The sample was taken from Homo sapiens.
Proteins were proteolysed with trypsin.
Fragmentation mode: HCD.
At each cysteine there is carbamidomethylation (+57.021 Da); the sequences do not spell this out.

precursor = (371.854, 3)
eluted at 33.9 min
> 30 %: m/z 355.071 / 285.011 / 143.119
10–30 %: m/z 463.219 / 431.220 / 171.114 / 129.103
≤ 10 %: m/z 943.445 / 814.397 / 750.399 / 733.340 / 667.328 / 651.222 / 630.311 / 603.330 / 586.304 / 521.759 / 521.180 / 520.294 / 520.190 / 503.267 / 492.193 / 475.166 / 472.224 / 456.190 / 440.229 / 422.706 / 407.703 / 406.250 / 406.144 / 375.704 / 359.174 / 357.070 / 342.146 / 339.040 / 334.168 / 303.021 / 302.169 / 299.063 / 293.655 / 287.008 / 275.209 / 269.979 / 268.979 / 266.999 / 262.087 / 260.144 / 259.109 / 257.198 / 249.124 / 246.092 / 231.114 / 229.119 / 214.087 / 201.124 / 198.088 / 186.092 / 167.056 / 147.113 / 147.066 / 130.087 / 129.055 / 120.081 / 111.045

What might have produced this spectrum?
AVEFM[Oxidation]NMKK, probability 99%

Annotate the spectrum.
a2 143.119, y7-H2O 2+ 463.219, y1-H2O 129.103, b2 171.114, y1 147.113, y4 520.294, y6 2+ 407.703, y5 667.328, imm F 120.081, y1-NH3 130.087, y5-CH4SO 603.330, y2 275.209, y6 814.397, y7 2+ 472.224, y4-NH3 503.267, y3 406.250, y6-CH4SO 750.399, y6-CH4SO 2+ 375.704, y5 2+ 334.168, y2-H2O 257.198, y5-CH4SO 2+ 302.169, y7 943.445, y8 2+ 521.759

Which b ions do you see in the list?
b2.

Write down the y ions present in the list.
y1, y2, y3, y4, y5, y6, y7 and y8.

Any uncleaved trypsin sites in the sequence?
1 missed, following K8.

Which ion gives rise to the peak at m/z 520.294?
The peak at m/z 520.294 comes from y4, that is, the last 4 residues (NMKK), charge 1+.